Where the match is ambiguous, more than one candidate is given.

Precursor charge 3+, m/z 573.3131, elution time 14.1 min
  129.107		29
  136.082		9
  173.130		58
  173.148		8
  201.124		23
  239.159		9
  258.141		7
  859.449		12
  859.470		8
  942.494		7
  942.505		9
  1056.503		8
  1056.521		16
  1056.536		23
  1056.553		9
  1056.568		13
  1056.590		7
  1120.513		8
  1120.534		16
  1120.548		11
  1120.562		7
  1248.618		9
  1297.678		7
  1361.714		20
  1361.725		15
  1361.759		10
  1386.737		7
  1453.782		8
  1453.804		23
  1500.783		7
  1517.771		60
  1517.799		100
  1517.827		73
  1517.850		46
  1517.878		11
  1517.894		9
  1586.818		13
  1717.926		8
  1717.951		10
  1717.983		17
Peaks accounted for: 173.13 [a2] | 201.12 [b2] | 258.14 [b3] | 859.47 [b8] | 942.49 [y9-CH4SO] | 1056.54 [y10-CH4SO] | 1056.55 [b10-H2O] | 1120.55 [y10] | 1248.62 [y11] | 1361.73 [y12] | 1453.80 [y14-CH4SO] | 1500.78 [y14-NH3] | 1517.80 [y14] | 1586.82 [b15] | 1717.93 [precursor]
Possible sequences:
#1 SIGVLKNM(ox)SQRIGGEL (prob. 90%)
Theoretical neutral mass: 1716.9193 Da
Backbone bonds with an ion: 7 of 15
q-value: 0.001
Order not shown by the fragments: S1-I2, N7-M8, S9-E15

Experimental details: Sampled organism(s): Homo sapiens. The workflow contained no protease digestion step. Instrument of acquisition: TripleTOF 5600.